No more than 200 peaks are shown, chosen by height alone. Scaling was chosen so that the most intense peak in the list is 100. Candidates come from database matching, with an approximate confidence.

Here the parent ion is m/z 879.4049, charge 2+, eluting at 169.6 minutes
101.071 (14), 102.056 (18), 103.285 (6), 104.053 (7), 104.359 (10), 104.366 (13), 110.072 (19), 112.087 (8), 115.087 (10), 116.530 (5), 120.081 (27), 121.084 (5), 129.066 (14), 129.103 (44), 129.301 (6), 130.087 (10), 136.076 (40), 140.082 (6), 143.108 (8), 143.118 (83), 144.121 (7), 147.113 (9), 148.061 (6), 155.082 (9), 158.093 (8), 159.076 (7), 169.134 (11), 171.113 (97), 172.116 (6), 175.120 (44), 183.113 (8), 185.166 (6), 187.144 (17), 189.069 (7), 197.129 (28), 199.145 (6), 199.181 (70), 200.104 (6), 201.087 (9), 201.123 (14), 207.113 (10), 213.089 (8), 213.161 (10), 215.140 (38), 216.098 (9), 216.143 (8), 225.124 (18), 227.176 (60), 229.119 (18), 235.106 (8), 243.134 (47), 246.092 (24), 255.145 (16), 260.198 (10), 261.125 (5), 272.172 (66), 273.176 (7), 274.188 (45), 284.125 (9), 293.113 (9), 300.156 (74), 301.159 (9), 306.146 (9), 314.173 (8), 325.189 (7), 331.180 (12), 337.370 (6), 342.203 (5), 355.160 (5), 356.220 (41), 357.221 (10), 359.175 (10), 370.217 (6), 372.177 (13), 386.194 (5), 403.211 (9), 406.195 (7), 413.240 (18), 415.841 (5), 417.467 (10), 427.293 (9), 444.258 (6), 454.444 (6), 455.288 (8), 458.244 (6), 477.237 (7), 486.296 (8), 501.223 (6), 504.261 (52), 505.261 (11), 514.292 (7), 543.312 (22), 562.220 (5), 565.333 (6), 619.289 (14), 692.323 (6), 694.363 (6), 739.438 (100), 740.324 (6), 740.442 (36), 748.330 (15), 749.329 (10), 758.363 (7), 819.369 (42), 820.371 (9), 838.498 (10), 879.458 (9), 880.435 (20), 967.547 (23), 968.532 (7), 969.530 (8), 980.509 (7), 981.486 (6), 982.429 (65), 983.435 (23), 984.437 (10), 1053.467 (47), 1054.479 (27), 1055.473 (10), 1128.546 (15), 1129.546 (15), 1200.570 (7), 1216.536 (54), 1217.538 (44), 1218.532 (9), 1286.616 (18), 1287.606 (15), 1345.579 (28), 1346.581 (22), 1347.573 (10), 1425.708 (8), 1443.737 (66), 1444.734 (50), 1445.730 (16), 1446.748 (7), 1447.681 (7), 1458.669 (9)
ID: AVELEYAYAEDTMPR
Posterior probability: 99%
Modifications: none
Elemental formula: C77H116N18O27S
Calculated mass: 1756.7978 Da
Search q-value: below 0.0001
Source protein: Ribonucleoside-diphosphate reductase subunit beta (L490_4200, A0ABR4RJ56)
Taxon: Bordetella bronchiseptica
Order not shown by the fragments: A1-V2
Ions assigned: immonium E (102.056) | immonium M (104.053) | immonium R-NH3 (112.087) | immonium Y (136.076) | a2 (143.118) | a2 iso1 (144.121) | y1-NH3 (158.093) | b2 (171.113) | b2 iso1 (172.116) | y1 (175.120) | y2-NH3 (255.145) | y2 (272.172) | y2 iso1 (273.176) | b3 (300.156) | b3 iso1 (301.159) | internal-AYA (306.146) | internal-VEL (342.203) | internal-ELE (372.177) | y3 (403.211) | internal-LEY (406.195) | b4 (413.240) | internal-LEYA (477.237) | y4 (504.261) | y4 iso1 (505.261) | y5 (619.289) | y6 (748.330) | y6 iso1 (749.329) | y7 (819.369) | y7 iso1 (820.371) | y8 (982.429) | y8 iso1 (983.435) | y8 iso2 (984.437) | y9 (1053.467) | y9 iso1 (1054.479) | y10 (1216.536) | y10 iso1 (1217.538) | y10 iso2 (1218.532) | y11 (1345.579) | y11 iso1 (1346.581) | y11 iso2 (1347.573) | y12 (1458.669)

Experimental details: The sample was taken from Bordetella bronchiseptica. Sample details: material: cells; medium: Stainer-Scholte medium. Enzyme used for proteolysis: trypsin. Data acquired on Q Exactive.